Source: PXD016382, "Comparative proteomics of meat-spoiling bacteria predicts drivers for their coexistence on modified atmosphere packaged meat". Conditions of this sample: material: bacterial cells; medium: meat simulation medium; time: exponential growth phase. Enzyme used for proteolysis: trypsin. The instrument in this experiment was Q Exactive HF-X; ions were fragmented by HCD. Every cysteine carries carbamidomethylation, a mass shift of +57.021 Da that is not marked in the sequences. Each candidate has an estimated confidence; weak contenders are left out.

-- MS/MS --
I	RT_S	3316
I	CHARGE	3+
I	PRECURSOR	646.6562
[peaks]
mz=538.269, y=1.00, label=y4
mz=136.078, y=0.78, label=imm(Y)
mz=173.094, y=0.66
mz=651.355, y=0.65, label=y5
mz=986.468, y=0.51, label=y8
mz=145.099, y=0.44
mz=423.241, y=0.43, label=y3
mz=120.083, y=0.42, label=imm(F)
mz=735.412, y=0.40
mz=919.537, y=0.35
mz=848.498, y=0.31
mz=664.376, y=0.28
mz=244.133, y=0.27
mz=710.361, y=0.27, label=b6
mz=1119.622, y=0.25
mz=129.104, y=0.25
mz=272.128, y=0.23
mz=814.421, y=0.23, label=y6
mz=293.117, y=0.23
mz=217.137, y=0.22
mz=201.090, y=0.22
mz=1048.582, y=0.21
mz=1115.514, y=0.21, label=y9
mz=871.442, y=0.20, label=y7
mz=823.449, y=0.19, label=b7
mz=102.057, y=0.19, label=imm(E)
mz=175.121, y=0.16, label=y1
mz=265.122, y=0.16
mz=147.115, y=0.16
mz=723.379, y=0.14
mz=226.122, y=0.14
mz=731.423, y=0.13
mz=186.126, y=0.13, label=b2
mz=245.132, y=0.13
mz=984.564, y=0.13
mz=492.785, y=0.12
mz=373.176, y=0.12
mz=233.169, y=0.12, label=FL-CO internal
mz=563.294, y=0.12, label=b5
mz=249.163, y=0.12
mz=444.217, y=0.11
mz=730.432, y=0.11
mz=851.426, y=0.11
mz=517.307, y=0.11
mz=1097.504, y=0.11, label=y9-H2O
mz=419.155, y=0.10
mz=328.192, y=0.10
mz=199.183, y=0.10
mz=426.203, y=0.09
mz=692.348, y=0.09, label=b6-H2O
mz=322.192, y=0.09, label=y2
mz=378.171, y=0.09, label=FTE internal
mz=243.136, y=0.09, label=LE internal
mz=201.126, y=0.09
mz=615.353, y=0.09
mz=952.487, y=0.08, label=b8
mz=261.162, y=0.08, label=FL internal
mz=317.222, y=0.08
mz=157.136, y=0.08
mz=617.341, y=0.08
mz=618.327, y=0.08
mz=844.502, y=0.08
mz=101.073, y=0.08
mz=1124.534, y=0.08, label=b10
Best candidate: GKFTEFLEN[Deamidated]GYIDTFR (0.99)
Mods: deamidation on N9
Explained intensity: 47%
Cleavages seen: 12 of 15
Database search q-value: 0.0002
From protein: Exodeoxyribonuclease III (RAK27_11395, A0AAW9K0J6)
Protein's organism: Carnobacterium maltaromaticum
Residues the ladder does not order: G1-K2, F3-E5